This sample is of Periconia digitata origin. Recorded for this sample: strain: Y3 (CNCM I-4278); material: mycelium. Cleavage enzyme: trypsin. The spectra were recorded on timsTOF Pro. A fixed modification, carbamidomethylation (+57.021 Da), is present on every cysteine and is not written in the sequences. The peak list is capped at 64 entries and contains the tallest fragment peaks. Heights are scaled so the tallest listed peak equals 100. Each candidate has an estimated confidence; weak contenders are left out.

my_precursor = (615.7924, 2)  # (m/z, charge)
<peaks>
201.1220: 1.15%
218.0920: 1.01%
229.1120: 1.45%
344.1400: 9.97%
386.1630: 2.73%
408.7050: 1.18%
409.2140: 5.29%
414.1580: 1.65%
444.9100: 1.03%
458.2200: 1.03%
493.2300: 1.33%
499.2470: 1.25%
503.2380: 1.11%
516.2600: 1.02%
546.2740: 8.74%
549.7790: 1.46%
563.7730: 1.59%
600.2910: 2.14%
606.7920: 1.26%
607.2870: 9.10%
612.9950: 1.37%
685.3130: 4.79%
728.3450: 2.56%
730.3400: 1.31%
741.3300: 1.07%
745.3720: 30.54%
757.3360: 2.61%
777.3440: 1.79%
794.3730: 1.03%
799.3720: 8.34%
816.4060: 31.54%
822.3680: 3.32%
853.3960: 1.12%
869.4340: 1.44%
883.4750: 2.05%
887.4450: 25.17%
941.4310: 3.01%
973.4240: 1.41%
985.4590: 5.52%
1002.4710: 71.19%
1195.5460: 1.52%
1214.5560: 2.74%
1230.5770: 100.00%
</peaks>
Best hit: DIDAAQAHFSR
ID confidence: 0.99
Molecular formula: C52H79N17O18 | Matched intensity: 91% | Cleavages seen: 6 of 10 | Organism: Periconia digitata | Measured neutral mass: 1229.570 Da | Stretches of unproven order: D1-I2, Q6-A7, F9-R11
Matched peaks:
<peaks>
201.1220: 1.15% (a2)
218.0920: 1.01% (none)
229.1120: 1.45% (none)
344.1400: 9.97% (b3)
386.1630: 2.73% (int(DAAQ))
408.7050: 1.18% (y7^2+)
409.2140: 5.29% (y3)
414.1580: 1.65% (none)
444.9100: 1.03% (none)
458.2200: 1.03% (none)
493.2300: 1.33% (y9-NH3^2+)
499.2470: 1.25% (none)
503.2380: 1.11% (none)
516.2600: 1.02% (none)
546.2740: 8.74% (y4)
549.7790: 1.46% (none)
563.7730: 1.59% (none)
600.2910: 2.14% (y5-NH3)
606.7920: 1.26% (p-H2O^2+)
607.2870: 9.10% (p-NH3^2+)
612.9950: 1.37% (none)
685.3130: 4.79% (b7)
728.3450: 2.56% (y6-NH3)
730.3400: 1.31% (none)
741.3300: 1.07% (none)
745.3720: 30.54% (y6)
757.3360: 2.61% (none)
777.3440: 1.79% (none)
794.3730: 1.03% (a8)
799.3720: 8.34% (y7-NH3)
816.4060: 31.54% (y7)
822.3680: 3.32% (b8)
853.3960: 1.12% (none)
869.4340: 1.44% (y8-H2O)
883.4750: 2.05% (none)
887.4450: 25.17% (y8)
941.4310: 3.01% (none)
973.4240: 1.41% (none)
985.4590: 5.52% (y9-NH3)
1002.4710: 71.19% (y9)
1195.5460: 1.52% (none)
1214.5560: 2.74% (none)
1230.5770: 100.00% (p)
</peaks>